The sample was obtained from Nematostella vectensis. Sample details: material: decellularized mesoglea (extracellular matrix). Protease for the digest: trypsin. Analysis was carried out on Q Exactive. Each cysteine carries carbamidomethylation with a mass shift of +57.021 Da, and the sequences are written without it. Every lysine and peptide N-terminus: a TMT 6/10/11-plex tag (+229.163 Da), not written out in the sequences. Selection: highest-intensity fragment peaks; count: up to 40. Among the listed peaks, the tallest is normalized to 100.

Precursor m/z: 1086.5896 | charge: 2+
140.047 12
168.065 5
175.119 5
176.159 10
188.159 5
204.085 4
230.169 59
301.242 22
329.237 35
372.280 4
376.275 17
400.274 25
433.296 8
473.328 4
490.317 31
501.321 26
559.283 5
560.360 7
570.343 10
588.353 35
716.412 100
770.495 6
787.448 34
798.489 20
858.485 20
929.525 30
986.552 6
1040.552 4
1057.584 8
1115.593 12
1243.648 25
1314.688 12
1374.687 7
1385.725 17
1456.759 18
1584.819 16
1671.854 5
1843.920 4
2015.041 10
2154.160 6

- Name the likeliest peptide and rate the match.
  {"VATSPLMGEQAAAPEGGK": "very high, 99%"}

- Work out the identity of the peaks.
  intact tag at 230.169 | a1 at 301.242 | b1 at 329.237 | a2 at 372.280 | y1 at 376.275 | b2 at 400.274 | y2 at 433.296 | a3 at 473.328 | y3 at 490.317 | b3 at 501.321 | a4 at 560.360 | b4-H2O at 570.343 | b4 at 588.353 | y5 at 716.412 | a6 at 770.495 | y6 at 787.448 | b6 at 798.489 | y7 at 858.485 | b7 at 929.525 | b8 at 986.552 | y9-NH3 at 1040.552 | y9 at 1057.584 | b9 at 1115.593 | b10 at 1243.648 | b11 at 1314.688 | y12 at 1374.687 | b12 at 1385.725 | b13 at 1456.759 | y14 at 1584.819 | y15 at 1671.854 | y17 at 1843.920

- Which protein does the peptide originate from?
  Sodium/potassium-transporting ATPase subunit alpha (NEMVEDRAFT_v1g186331, A7S6M1), residues 22 to 39.

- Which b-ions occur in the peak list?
  b1, b2, b3, b4, b6, b7, b8, b9, b10, b11, b12 and b13.

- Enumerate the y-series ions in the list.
  y1, y2, y3, y5, y6, y7, y9, y12, y14, y15 and y17.